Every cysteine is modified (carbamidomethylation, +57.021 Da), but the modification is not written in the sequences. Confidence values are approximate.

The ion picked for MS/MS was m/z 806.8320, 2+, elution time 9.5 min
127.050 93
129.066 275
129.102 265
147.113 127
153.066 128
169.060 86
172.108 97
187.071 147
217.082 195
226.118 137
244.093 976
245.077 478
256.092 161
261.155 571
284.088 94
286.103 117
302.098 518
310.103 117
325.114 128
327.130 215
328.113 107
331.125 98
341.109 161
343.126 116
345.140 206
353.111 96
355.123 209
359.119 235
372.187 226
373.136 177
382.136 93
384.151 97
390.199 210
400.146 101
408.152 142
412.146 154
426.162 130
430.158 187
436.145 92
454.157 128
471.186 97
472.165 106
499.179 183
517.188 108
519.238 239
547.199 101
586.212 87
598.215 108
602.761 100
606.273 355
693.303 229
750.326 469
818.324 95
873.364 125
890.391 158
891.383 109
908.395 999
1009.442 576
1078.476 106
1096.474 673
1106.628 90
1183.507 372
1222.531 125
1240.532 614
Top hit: AGDEGSSTTGGSSEENK
Reliability: very high, 98%
Monoisotopic mass: 1611.6496 Da
Mass error: -0.1 ppm
Backbone bonds with an ion: 14 of 16
Source protein: DNA ligase 3 (LIG3, P49916)
Residues: 842-858
Taxon: Homo sapiens
Measured neutral mass: 1611.649 Da
Marked peaks: 908.395 = y9, 244.093 = b3, 1096.474 = y11, 1240.532 = y13, 1009.442 = y10, 261.155 = y2, 302.098 = int. GDE, 245.077 = int. DE, 750.326 = y7, 1183.507 = y12, 606.273 = y5, 129.066 = b2, 129.102 = y1-H2O, 519.238 = y4, 359.119 = int. GDEG, 693.303 = y6, 372.187 = y3-H2O, 390.199 = y3, 355.123 = b4-H2O, 345.140 = a4, 217.082 = int. SE, 430.158 = b5, 499.179 = b6-H2O, 373.136 = b4, 890.391 = y9-H2O, 412.146 = b5-H2O, 187.071 = int. EG, 147.113 = y1, 517.188 = b6, 284.088 = int. GDE-H2O, 586.212 = b7-H2O, 169.060 = int. EG-H2O

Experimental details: Species of origin: Homo sapiens. Precursor fragmentation: HCD.